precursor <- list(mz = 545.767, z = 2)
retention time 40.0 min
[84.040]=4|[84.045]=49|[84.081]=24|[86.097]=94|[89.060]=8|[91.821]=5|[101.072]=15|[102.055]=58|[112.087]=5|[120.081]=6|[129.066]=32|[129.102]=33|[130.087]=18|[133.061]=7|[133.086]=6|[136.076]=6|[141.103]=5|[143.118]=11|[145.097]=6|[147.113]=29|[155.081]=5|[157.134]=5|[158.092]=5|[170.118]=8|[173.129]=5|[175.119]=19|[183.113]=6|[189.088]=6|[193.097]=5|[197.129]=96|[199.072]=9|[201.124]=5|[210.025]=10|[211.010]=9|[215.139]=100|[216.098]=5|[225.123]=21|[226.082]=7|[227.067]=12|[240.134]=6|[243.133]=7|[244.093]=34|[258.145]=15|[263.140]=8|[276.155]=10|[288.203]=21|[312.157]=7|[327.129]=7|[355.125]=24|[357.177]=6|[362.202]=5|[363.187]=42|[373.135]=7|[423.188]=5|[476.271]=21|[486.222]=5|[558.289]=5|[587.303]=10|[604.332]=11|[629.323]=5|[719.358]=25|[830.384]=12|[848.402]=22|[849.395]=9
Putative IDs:
#1 EIEDQLSEK 99%
Explained intensity: 66% | Backbone bonds with an ion: 7 of 8 | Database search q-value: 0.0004 | Protein: ATP-dependent Clp protease ATP-binding subunit ClpC1 (clpC1, A0R574) | Residues: 780-788 | Measured neutral mass: 1089.519 Da
Interpreted peaks:
- imm E-H2O, 84.045
- imm K-NH3, 84.081
- imm L/I, 86.097
- imm Q, 101.072
- a1, 102.055
- y1-H2O, 129.102
- y1-NH3, 130.087
- y1, 147.113
- int LS-CO, 173.129
- int LS-H2O, 183.113
- int LS, 201.124
- a2, 215.139
- int DQ-CO, 216.098
- b2-H2O, 225.123
- b2, 243.133
- int DQ, 244.093
- y2-H2O, 258.145
- y2, 276.155
- int EDQ-H2O, 355.125
- int DQL, 357.177
- y3, 363.187
- int EDQ, 373.135
- y4, 476.271
- int IEDQ, 486.222
- y5-NH3, 587.303
- y5, 604.332
- y6, 719.358
- y7-H2O, 830.384
- y7, 848.402

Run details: The sample under study is from Mycolicibacterium smegmatis MC2 155. Sample details: strain: MC2155; treatment: anti-FLAG co-immunoprecipitation. Proteins were proteolysed with trypsin. Measurements were performed with Q Exactive as the instrument.